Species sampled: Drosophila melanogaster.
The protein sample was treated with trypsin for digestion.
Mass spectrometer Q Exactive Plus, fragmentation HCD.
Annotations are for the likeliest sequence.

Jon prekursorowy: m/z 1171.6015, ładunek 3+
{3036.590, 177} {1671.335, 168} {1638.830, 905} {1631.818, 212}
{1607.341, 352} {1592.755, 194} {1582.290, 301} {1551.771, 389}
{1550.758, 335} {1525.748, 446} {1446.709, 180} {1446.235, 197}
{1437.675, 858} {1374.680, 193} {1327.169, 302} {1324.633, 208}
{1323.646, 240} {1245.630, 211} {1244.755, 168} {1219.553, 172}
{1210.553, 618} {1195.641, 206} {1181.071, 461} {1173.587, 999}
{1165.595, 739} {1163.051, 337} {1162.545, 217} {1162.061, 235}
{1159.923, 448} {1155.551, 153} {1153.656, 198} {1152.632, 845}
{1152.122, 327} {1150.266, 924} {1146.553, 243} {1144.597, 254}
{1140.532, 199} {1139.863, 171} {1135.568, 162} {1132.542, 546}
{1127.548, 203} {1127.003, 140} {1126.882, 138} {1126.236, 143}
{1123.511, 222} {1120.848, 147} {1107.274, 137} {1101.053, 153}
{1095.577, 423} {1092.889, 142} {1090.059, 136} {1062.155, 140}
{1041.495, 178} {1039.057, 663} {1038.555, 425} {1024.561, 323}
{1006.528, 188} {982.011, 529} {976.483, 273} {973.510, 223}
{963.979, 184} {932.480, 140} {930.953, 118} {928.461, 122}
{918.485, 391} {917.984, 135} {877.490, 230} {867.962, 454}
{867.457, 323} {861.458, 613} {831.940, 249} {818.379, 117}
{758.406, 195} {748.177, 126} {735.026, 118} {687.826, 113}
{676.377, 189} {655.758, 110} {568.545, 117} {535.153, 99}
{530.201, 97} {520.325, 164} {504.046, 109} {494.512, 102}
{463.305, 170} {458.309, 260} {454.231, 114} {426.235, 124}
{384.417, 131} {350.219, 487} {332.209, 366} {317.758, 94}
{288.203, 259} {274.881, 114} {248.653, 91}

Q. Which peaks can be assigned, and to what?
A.
  1150.266 precursor-64(3+)
  1638.830 y(28)(2+)
  1437.675 y(12)
  1152.632 b(20)(2+)+i
  1165.595 precursor-18(3+)
  1039.057 b(18)(2+)+i
  1210.553 y(10)
  861.458 y(7)
  1132.542 y(19)(2+)
  982.011 b(17)(2+)
  350.219 b(3)
  1181.071 y(20)(2+)
  867.962 b(15)(2+)+i
  1525.748 y(26)(2+)
  1038.555 b(18)(2+)
  1095.577 b(19)(2+)
  1551.771 y(13)+i
  332.209 b(3)-18
  1550.758 y(13)
  1152.122 b(20)(2+)
  867.457 b(15)(2+)
  1024.561 b(9)
  1582.290 y(27)(2+)
  976.483 y(8)
  458.309 y(4)
  288.203 y(2)
  831.940 b(14)(2+)
  1146.553 y(10)-64
  1323.646 y(11)
  877.490 b(8)
  973.510 b(17)-17(2+)
  1123.511 y(9)
  1195.641 b(21)(2+)
  758.406 b(13)(2+)
  1374.680 b(24)-18(2+)
  676.377 y(5)
  1446.709 y(24)(2+)
  463.305 b(4)
  520.325 b(5)
  1092.889 y(28)(3+)
  917.984 b(16)(2+)

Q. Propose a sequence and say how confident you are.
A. HVILGTQQFKPHEFATQINLSM[Oxidation]DNAW[Dioxidation]GILR
Estimated confidence: 90%
Also possible: none close